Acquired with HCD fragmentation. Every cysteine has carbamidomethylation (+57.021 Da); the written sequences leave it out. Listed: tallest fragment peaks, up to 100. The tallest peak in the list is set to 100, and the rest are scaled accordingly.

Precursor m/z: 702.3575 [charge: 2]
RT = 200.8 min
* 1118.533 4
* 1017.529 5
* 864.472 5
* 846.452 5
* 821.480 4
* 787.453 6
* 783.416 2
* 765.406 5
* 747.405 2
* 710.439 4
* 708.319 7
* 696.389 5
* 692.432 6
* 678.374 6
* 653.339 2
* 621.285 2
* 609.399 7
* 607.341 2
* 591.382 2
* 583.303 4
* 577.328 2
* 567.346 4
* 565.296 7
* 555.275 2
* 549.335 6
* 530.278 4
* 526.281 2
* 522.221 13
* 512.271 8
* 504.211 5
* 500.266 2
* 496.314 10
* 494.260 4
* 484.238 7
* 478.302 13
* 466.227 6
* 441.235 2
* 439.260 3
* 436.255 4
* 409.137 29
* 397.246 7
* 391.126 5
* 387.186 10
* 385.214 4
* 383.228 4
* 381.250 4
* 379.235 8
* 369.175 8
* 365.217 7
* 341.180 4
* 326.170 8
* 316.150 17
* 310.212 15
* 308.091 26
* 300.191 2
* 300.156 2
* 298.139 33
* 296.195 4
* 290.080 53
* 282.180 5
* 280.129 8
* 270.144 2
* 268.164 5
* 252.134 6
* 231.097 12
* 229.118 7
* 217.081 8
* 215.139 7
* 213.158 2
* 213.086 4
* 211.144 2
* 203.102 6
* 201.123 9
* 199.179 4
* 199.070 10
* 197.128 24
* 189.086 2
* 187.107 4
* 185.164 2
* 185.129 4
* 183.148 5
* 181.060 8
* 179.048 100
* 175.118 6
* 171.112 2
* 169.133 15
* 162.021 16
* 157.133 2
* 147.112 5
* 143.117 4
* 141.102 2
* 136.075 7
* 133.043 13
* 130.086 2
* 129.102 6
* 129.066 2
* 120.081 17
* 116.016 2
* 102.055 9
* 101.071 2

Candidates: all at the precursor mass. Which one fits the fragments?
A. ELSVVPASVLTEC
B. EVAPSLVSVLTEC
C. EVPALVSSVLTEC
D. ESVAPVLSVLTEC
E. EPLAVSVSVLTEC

Answer: D
b and y ion matches: 8 for A, 11 for B, 10 for C, 14 for D and 8 for E.

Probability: 99%
Peak assignments: {"a1": 102.055, "Imm-C(cam)": 133.043, "VA-CO internal": 143.117, "PV-CO internal": 169.133, "VA internal": 171.112, "y1": 179.048, "VL-CO internal": 185.164, "SV internal": 187.107, "a2": 189.086, "PV internal": 197.128, "b2-H2O": 199.070, "LS internal": 201.123, "TE-CO internal": 203.102, "TE-H2O internal": 213.086, "VL internal": 213.158, "LT internal": 215.139, "b2": 217.081, "TE internal": 231.097, "VAP internal": 268.164, "VLS-H2O internal": 282.180, "y2-H2O": 290.080, "b3-H2O": 298.139, "VLS internal": 300.191, "y2": 308.091, "PVL internal": 310.212, "b3": 316.150, "b4-H2O": 369.175, "APVL internal": 381.250, "b4": 387.186, "y3-H2O": 391.126, "PVLS internal": 397.246, "y3": 409.137, "b5-H2O": 466.227, "b5": 484.238, "PVLSV internal": 496.314, "y4-H2O": 504.211, "y4": 522.221, "b6-H2O": 565.296, "b6": 583.303, "y5": 621.285, "b7-H2O": 678.374, "b7": 696.389, "y6": 708.319, "b8-H2O": 765.406, "b8": 783.416, "b9-H2O": 864.472, "y9": 1017.529}